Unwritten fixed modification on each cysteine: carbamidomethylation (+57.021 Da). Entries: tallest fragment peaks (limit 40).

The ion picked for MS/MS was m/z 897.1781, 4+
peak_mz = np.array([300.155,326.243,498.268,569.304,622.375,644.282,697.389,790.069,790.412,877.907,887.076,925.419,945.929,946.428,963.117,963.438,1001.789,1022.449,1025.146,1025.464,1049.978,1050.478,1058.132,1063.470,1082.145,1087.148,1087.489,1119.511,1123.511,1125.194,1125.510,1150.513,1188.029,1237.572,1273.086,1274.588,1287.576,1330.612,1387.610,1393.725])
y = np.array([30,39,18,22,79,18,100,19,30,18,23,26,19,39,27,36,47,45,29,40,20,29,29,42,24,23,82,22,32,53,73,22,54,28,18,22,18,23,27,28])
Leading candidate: IVLADADLDNAVEFAHHGVFYHQGQCCIAASR picked at isotope +1
Conf.: highly likely
Mods: only the fixed ones
Monoisotopic mass: 3583.6725 Da
Intensity explained: 50%
Source protein: Aldehyde dehydrogenase 1A1 (ALDH1A1, P00352)
Taxon: Homo sapiens
Precursor neutral mass: 3584.683 Da (M+1 peak)
Order not shown by the fragments: I1-L3, A6-D7, A15-H16, H17-Y21, G24-R32
Annotated peaks:
y(29)+++ 13C	1087.489
y(20)++	1188.029
y(9)+	1022.449
y(28)+++	1063.470
b(3)+	326.243
y(16)++ 13C	946.428
y(19)++	1123.511
int LAD	300.155
y(18)++ 13C	1050.478
y(27)+++	1025.146
y(21)++	1237.572
y(24)++	1387.610
y(25)+++	963.117
y(24)+++	925.419
y(29)+++	1087.148
y(23)+++	887.076
y(10)+	1150.513
y(18)++	1049.978
y(16)++	945.929
y(22)++	1273.086
y(11)+	1287.576
y(11)++	644.282

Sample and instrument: Organism(s): Homo sapiens. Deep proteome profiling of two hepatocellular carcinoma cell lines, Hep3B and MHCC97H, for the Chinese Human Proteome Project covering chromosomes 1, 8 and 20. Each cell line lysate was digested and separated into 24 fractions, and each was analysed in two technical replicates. Experimental condition: run type: fraction series; strain: Hep3B; material: cells; health: hepatocellular carcinoma; method: Q Exactive, data-dependent LC-MS/MS; fraction: fraction 12. Fragmentation mode: HCD.